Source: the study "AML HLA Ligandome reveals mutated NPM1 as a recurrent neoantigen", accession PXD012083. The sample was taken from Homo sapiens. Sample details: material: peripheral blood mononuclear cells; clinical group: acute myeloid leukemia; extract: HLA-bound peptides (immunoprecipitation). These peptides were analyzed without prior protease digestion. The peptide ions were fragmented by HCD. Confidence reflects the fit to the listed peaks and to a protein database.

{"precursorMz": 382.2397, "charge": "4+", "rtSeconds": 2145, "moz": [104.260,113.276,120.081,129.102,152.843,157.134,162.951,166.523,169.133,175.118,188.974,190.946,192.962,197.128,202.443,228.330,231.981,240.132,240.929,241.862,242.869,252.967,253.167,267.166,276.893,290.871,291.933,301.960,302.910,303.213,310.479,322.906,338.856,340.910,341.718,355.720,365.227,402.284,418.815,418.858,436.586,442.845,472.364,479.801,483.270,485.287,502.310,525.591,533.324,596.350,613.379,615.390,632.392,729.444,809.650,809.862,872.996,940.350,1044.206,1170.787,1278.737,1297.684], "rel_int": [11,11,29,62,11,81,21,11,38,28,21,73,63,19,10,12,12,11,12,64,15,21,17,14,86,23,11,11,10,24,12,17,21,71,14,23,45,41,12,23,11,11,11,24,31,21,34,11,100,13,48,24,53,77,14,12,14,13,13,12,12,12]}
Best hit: AILRSQKPVMVKR
Conf.: very high
Molecular formula: C67H124N22O16S
Share of listed intensity explained: 29%
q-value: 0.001
Protein's organism: Homo sapiens
Fragment annotation:
157.134  a2
175.118  y1
267.166  y4(2+)
303.213  y2
365.227  y6(2+)
402.284  y3
485.287  int LRSQ
533.324  y4
632.392  y5
729.444  y6